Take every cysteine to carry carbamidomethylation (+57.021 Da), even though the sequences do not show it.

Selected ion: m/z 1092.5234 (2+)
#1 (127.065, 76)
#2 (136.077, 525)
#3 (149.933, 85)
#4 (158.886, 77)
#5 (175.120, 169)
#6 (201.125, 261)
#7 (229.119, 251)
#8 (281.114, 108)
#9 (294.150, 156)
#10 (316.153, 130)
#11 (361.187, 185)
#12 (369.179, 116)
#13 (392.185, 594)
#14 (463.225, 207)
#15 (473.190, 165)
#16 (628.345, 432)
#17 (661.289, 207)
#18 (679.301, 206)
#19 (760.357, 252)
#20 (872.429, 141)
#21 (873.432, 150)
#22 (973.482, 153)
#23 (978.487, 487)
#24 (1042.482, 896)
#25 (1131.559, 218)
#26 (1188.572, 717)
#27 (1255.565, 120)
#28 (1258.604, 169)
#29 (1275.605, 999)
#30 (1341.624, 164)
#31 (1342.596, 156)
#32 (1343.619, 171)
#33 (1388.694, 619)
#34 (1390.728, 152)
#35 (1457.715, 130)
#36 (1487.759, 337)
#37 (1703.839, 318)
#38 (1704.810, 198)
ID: DLYAN[-17.0265]TVLSGGSTMYPGIADR (confidence 0.40)
Explained peaks:
- 136.077: imm. Y
- 175.120: y1
- 201.125: a2
- 229.119: b2
- 361.187: y3
- 369.179: int AN[-17.0265]TV
- 392.185: b3
- 463.225: b4
- 628.345: y6
- 661.289: b6
- 760.357: b7
- 873.432: b8
- 1703.839: y17-18
- 1704.810: y17-17

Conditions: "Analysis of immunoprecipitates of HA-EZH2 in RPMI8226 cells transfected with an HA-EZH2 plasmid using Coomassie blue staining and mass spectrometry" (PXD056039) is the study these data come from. The sample originates from Homo sapiens. Experimental condition: strain: RPMI8226; material: myeloma cell line immunoprecipitate; genotype: transfected with HA-EZH2 plasmid; treatment: anti-HA immunoprecipitation (bait HA-EZH2); extract: anti-HA immunoprecipitate, SDS-PAGE gel band, trypsin digest. For digestion, trypsin was used. Setup: LTQ Orbitrap, HCD.